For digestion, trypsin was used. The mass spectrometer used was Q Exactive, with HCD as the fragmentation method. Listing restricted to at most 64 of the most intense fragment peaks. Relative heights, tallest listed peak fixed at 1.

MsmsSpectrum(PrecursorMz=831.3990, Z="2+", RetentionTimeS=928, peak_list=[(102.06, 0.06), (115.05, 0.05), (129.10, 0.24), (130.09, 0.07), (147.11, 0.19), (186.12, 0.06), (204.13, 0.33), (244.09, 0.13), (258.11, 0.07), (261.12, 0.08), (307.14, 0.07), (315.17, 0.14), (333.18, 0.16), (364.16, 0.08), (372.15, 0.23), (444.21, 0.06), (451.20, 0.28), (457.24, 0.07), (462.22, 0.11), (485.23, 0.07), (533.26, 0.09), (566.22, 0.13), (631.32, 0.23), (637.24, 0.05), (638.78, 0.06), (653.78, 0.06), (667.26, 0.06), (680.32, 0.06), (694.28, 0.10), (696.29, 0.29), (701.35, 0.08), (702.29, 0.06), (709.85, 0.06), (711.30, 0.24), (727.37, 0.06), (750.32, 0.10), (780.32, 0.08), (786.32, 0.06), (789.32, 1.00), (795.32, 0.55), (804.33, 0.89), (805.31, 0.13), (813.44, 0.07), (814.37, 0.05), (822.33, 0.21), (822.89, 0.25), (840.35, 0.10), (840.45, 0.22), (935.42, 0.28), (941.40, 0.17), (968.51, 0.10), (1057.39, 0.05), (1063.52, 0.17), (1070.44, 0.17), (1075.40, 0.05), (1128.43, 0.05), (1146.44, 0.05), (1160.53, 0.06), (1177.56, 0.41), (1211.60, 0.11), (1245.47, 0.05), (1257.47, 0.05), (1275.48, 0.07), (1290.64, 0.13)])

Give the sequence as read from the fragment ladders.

With m/z 831.3990 and charge 2+, the precursor has a neutral mass of 1660.783 Da.

In the y series, reading runs from the C-terminus and begins at water plus a proton (19.018):
y1 147.11: +128.09 = K
y2 307.14: +160.03 = C(+57.02)
y3 364.16: +57.02 = G
y4 451.20: +87.04 = S
y5 566.22: +115.02 = D
y6 694.28: +128.06 = Q
y8 935.42: +241.14 = a gap that may be L/I + Q (this step gives no order)
y9 1063.52: +128.10 = K
y10 1177.56: +114.04 = N
y11 1290.64: +113.08 = L/I
Mass difference, last y ion to MH+: 371.15 = an unassigned stretch

Here is the b series, read from the N-terminus and starting from a proton (1.007):
b 115.05: +114.04 = tentatively N, or G + G
b 244.09: +129.04 = E
b 372.15: +128.06 = Q
b 485.23: +113.08 = L/I
b 727.37: +242.14 = a gap that may be E + L/I, or K + N (this step gives no order)
b 840.45: +113.08 = L/I
b 968.51: +128.06 = Q
b 1211.60: +243.09 = a gap that may be D + Q, or E + N, or G + W (this step gives no order)

Putting the steps together: <114.04>EQLNKLQQDSGC[Carbamidomethyl]K. This is not a full sequence. Each L may be isoleucine.

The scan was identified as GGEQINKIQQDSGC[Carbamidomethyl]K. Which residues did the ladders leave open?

GG weighs 114.043, for the gap of 114.04.
Total: 1660.784 Da calculated, 1660.783 Da from the precursor.

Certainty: very strong
Peak identities:
mz,ion
102.06,E immonium
115.05,b2
129.10,y1-H2O
130.09,y1-NH3
147.11,y1
244.09,b3
258.11,internal EQ
307.14,y2
364.16,y3
372.15,b4
451.20,y4
457.24,a5
485.23,b5
566.22,y5
694.28,y6
701.35,y12-NH3++
709.85,y12++
727.37,b7
804.33,y7-H2O
805.31,y7-NH3
822.89,precursor-NH3++
840.45,b8
935.42,y8
968.51,b9
1063.52,y9
1160.53,y10-NH3
1177.56,y10
1211.60,b11
1290.64,y11